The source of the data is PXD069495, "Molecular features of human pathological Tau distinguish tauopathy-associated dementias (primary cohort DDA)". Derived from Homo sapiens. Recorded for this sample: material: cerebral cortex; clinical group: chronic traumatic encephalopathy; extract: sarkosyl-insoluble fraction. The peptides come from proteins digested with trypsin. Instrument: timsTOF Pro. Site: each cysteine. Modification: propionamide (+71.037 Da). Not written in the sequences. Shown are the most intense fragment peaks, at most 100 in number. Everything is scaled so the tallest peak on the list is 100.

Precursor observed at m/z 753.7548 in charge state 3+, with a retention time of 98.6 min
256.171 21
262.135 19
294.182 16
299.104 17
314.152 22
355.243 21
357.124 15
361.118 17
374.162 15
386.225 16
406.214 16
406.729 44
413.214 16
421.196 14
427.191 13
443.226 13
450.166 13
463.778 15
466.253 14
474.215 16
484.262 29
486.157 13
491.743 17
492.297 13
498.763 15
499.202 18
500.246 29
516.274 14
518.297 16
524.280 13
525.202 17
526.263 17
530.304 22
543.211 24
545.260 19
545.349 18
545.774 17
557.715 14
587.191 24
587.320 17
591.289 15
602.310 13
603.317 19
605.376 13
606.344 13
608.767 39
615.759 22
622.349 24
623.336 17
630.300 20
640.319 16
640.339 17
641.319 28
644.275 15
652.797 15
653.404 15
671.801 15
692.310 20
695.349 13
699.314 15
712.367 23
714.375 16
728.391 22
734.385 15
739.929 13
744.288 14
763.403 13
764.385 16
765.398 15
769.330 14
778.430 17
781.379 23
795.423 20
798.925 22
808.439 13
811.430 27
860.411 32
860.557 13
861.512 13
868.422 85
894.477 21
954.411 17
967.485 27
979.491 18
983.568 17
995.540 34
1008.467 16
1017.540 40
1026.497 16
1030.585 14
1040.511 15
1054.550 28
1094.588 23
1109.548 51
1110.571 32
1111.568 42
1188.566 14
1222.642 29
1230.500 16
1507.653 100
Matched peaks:
y2 +FK 294.182
y5 +TEV 623.336
y7 +CA 868.422
y8 +V 967.485
y10 +AA 1109.548
y11 +I 1222.642
y11-NH3^2+ 603.317
y15-H2O^2+ 795.423
Rank 1: IIPAVASTNAVIAAVCATEVFK
Confidence in the match: 90%
Modified residues: only the fixed ones
Backbone bonds with an ion: 6 of 21
Organism: Homo sapiens
Observed mass: 2258.243 Da
Order not fixed by the main ion series: I1-V11, C16-A17, T18-V20, F21-K22